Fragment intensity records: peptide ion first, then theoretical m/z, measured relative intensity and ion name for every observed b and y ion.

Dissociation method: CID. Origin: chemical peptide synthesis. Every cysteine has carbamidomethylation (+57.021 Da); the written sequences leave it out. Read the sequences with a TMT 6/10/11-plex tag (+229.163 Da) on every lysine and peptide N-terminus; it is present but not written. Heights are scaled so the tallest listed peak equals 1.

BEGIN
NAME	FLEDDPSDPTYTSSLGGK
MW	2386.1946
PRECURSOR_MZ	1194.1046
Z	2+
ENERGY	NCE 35
M/Z,rel_int,ion
376.276,0.02,y1
377.239,0.04,b1
433.297,0.02,y2
490.323,0.10,b2
603.403,0.02,y4
619.365,0.07,b3
620.343,0.02,y10++
690.435,0.05,y5
734.392,0.32,b4
777.467,0.08,y6
849.419,1.00,b5
878.514,0.08,y7
1033.504,0.03,b7
1041.578,0.05,y8
1142.625,0.01,y9
1148.531,0.75,b8
1239.678,0.98,y10
1346.631,0.02,b10
1354.705,0.03,y11
1441.737,0.02,y12
1509.695,0.02,b11
1538.790,0.79,y13
1610.742,0.01,b12
1653.817,0.16,y14
1768.844,0.03,y15
1897.891,0.04,y16
1954.912,0.02,b16
END

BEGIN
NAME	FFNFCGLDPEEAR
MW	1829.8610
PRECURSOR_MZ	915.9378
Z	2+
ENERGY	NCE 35
M/Z,rel_int,ion
358.664,0.01,y6++
375.199,0.04,y3
377.239,0.03,b1
524.307,0.03,b2
601.294,0.97,y5
638.350,0.03,b3
716.321,0.02,y6
785.418,0.03,b4
886.427,0.02,y8
945.449,0.03,b5
1002.471,0.01,b6
1046.457,0.02,y9
1115.555,0.04,b7
1193.526,0.01,y10
1230.582,1.00,b8
1307.568,0.02,y11
1454.637,0.04,y12
1456.677,0.03,b10
1585.719,0.03,b11
1656.757,0.02,b12
END

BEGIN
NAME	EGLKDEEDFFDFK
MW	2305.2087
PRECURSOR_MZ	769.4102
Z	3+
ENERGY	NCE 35
M/Z,rel_int,ion
359.213,0.08,b1
376.276,0.19,y1
416.234,0.02,b2
443.792,0.04,b4++
501.305,0.53,b5++
523.344,0.55,y2
524.271,0.13,y6++
529.318,0.03,b3
565.827,0.10,b6++
588.792,0.02,y7++
630.348,0.14,b7++
638.371,0.12,y3
653.314,0.01,y8++
687.861,1.00,b8++
761.396,0.12,b9++
785.440,0.06,y4
834.930,0.09,b10++
886.576,0.01,b4
889.456,0.01,y10++
892.443,0.82,b11++
932.508,0.37,y5
945.998,0.01,y11++
965.977,0.06,b12++
974.509,0.27,y12++
1001.603,0.03,b5
1047.535,0.08,y6
1176.578,0.05,y7
1305.620,0.11,y8
1374.715,0.02,b8
1420.647,0.01,y9
1783.879,0.01,b11
END

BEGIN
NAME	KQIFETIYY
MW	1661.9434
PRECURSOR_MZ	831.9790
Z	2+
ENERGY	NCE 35
M/Z,rel_int,ion
345.145,0.03,y2
488.323,0.06,b4++
552.845,0.27,b5++
587.428,0.03,b1
603.368,0.94,b6++
659.910,1.00,b7++
715.487,0.03,b2
741.442,0.58,b8++
975.639,0.03,b4
1104.682,0.05,b5
1205.729,0.04,b6
1318.813,0.05,b7
END

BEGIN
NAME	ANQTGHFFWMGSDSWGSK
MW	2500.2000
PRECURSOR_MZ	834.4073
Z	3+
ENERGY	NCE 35
M/Z,rel_int,ion
301.207,0.02,b1
376.276,0.55,y1
415.250,0.03,b2
419.722,0.40,b6++
454.737,0.02,y6++
463.308,0.15,y2
493.256,0.51,b7++
498.253,0.02,y7++
520.329,0.62,y3
526.764,0.03,y8++
543.309,0.06,b3
566.790,0.62,b8++
592.284,0.05,y9++
644.357,0.10,b4
659.830,0.56,b9++
685.324,0.06,y10++
701.378,0.21,b5
706.409,0.44,y4
725.350,0.61,b10++
753.861,0.42,b11++
758.858,0.07,y11++
793.441,1.00,y5
797.377,0.19,b12++
838.437,0.06,b6
854.891,0.58,b13++
898.407,0.43,b14++
900.922,0.05,y13++
908.468,0.24,y6
929.433,0.04,y14++
979.956,0.08,y15++
985.505,0.11,b7
991.446,0.18,b15++
995.500,0.22,y7
1019.957,0.07,b16++
1052.521,0.66,y8
1063.473,0.17,b17++
1101.007,0.01,y17++
1132.574,0.15,b8
1183.562,0.31,y9
1318.653,0.05,b9
1369.641,0.12,y10
1516.709,0.08,y11
END

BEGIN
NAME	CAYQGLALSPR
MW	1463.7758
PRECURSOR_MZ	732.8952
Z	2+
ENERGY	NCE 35
M/Z,rel_int,ion
272.172,0.16,y2
359.204,0.17,y3
390.201,0.68,b1
461.238,0.62,b2
472.288,0.12,y4
543.325,0.29,y5
624.301,0.52,b3
656.409,0.10,y6
713.430,0.61,y7
752.360,0.52,b4
809.381,0.90,b5
841.489,0.52,y8
922.465,0.72,b6
993.503,1.00,b7
1004.552,0.73,y9
1075.589,0.96,y10
1106.587,0.66,b8
1193.619,0.53,b9
1290.671,0.12,b10
END